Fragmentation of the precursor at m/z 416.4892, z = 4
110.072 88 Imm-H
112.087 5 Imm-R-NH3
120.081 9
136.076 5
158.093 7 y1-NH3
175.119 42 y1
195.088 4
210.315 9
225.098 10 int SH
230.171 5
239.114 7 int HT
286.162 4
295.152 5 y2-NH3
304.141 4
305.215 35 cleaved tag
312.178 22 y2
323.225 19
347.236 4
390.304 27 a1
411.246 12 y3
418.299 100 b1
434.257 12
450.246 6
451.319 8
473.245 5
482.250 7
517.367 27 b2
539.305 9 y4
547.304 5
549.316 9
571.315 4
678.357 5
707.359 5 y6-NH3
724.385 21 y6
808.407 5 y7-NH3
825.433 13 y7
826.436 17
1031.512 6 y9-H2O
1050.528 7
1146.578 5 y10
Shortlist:
1) [TMTpro]-LVPSHTGQQVHR, probability 99%
Mods: a TMTpro tag on the N-terminus | Elemental formula: C66[13C]7H120N22[15N]2O20 | Monoisotopic mass: 1661.9286 Da | Taxon: Python bivittatus | Observed mass: 1661.928 Da | Order taken from the database: P3-H5, G7-Q8

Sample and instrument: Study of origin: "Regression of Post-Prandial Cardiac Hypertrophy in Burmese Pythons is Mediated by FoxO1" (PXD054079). Organism of origin: Python bivittatus. For digestion, trypsin was used. What were the spectra measured on? Q Exactive HF-X. Processing: isotope clusters collapsed and converted to charge 1; other peaks left as measured.